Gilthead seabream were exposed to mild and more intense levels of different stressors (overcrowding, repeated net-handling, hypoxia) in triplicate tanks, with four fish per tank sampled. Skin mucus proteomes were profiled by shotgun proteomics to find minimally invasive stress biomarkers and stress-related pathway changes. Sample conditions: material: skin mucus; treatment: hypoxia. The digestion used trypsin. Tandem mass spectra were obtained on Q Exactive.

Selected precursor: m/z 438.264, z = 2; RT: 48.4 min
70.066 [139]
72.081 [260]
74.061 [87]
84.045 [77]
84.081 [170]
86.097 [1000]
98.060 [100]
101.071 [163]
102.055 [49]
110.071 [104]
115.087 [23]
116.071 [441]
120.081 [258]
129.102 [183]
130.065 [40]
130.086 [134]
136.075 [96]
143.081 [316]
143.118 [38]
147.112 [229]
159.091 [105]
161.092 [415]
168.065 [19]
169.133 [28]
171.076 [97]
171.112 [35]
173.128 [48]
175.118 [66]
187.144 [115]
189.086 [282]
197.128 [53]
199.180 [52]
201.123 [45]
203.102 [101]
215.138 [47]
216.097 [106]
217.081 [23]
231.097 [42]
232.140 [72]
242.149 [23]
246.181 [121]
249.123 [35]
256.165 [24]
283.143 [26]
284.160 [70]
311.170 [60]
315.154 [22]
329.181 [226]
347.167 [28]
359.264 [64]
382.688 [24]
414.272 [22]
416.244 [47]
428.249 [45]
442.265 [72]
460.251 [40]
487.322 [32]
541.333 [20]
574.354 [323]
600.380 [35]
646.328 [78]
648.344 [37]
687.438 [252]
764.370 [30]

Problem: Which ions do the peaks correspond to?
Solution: 147.112 y1; 246.181 y2; 359.264 y3; 487.322 y4; 574.354 y5; 687.438 y6; 189.086 b2; 129.102 y1-H2O; 130.086 y1-NH3; 171.076 b2-H2O; 284.160 b3-H2O; 161.092 a2; 173.128 internal-LS-CO; 187.144 internal-TL-CO; 197.128 internal-TL-H2O; 201.123 internal-LS; 215.138 internal-TL; 216.097 internal-SQ; 242.149 internal-QL; 311.170 internal-LSQ-H2O; 329.181 internal-LSQ; 428.249 internal-SQLV; 442.265 internal-LSQL; 72.081 immonium V; 74.061 immonium T; 84.045 immonium Q-NH3; 84.081 immonium K-NH3; 86.097 immonium L/I; 101.071 immonium Q

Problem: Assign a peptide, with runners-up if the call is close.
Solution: STLSQLVK [99%]

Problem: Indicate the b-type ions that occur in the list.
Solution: b2.

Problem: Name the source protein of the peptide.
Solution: Desmoplakin b (LOC115591463, A0A671W225), residues 1469 to 1476.

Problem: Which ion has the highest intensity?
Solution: The m/z 86.097 peak is immonium L/I, meaning the immonium ion of leucine or isoleucine.